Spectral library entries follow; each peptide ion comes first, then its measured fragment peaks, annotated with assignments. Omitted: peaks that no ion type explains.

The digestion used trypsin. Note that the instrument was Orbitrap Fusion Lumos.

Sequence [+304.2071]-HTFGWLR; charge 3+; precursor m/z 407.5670
175.118, 9999 [y1] | 531.303, 5345 [y4] | 678.372, 3286 [y5]
221.640, 2964 [b1^2] | 442.271, 2934 [b1] | 305.214, 2342 [cleaved tag]
401.562, 2196 [precursor-H2O^3] | 414.278, 1828 [a1] | 263.158, 1271 [b2-H2O^2]
779.414, 1145 [y6] | 288.202, 746 [y2] | 525.314, 479 [b2-H2O]
How sure: high

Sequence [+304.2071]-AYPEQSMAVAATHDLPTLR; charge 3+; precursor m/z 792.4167
539.315, 9999 [b2] | 599.387, 6005 [y5] | 765.410, 4809 [b4]
1094.595, 4397 [y10] | 1023.557, 3159 [y9] | 952.520, 2612 [y8]
486.303, 2447 [y4] | 714.414, 2436 [y6] | 962.490, 2348 [b6-H2O]
980.501, 2303 [b6] | 376.252, 2151 [b1] | 1193.662, 2116 [y11]
851.472, 2035 [y7] | 1264.699, 1940 [y12] | 355.161, 1683 [internal PEQ]
426.240, 1490 [y7^2] | 893.469, 1354 [b5] | 1182.580, 1147 [b8]
476.761, 984 [y8^2] | 175.119, 828 [y1] | 1483.775, 762 [y14 13C]
1482.774, 723 [y14] | 889.433, 652 [b14^2 13C] | 1395.738, 641 [y13]
1111.540, 610 [b7] | 110.071, 586 [immonium H] | 198.087, 573 [internal QS-H2O]
227.102, 567 [internal PE] | 511.319, 548 [a2] | 888.930, 519 [b14^2]
512.282, 506 [y9^2] | 1837.932, 471 [y17 13C] | 547.803, 424 [y10^2]
354.141, 415 [internal THD] | 244.129, 362 [internal AAT] | 216.098, 354 [internal QS]
737.417, 353 [a4] | 239.114, 352 [internal TH] | 1836.919, 350 [y17]
290.116, 347 [internal SMA] | 1076.590, 346 [y10-H2O] | 219.080, 339 [internal SM]
1352.685, 330 [b10] | 1281.640, 325 [b9] | 1423.709, 310 [b11]
How sure: high

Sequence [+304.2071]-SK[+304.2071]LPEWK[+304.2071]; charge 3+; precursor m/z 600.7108
863.493, 9999 [y4] | 469.319, 3741 [b3^2] | 412.777, 3631 [b2^2]
637.399, 3257 [y2] | 451.319, 3046 [y1] | 582.366, 2305 [b5^2]
305.214, 1791 [cleaved tag] | 937.635, 1373 [b3] | 976.581, 1201 [y5]
392.247, 1092 [b1] | 675.407, 1024 [b6^2] | 824.548, 868 [b2]
1163.726, 746 [b5]
How sure: high

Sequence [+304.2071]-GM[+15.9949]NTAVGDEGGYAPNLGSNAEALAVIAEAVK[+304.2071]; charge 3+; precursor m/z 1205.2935
451.319, 9999 [y1] | 1544.692, 7280 [b13 13C] | 821.503, 7192 [y5]
550.388, 5761 [y2] | 934.586, 5483 [y6] | 621.424, 4936 [y3]
750.465, 4821 [y4] | 1543.696, 4587 [b13] | 894.464, 3879 [b6]
1033.655, 2810 [y7] | 1473.660, 2788 [b12 13C] | 795.395, 2478 [b5]
1104.690, 2387 [y8] | 1472.662, 2212 [b12] | 1480.691, 1717 [b13-CH4SO 13C]
1038.519, 1506 [a8] | 1217.782, 1365 [y9] | 1067.506, 1301 [b8 13C]
1066.508, 1278 [b8] | 1479.695, 1020 [b13-CH4SO] | 212.103, 977 [internal PN]
951.479, 976 [b7] | 1196.556, 877 [b9 13C] | 1408.660, 856 [b12-CH4SO]
1309.602, 829 [b11] | 325.186, 814 [internal PNL] | 1195.559, 801 [b9]
1444.674, 755 [a12] | 272.123, 686 [internal VGD] | 1288.804, 679 [y10]
623.311, 662 [b3] | 724.355, 648 [b4] | 1526.682, 578 [b13-NH3]
385.206, 552 [internal AEAL] | 732.454, 537 [y4-H2O] | 1417.866, 533 [y11]
136.075, 529 [immonium Y] | 830.468, 486 [b6-CH4SO] | 469.238, 461 [internal PNLGS]
How sure: high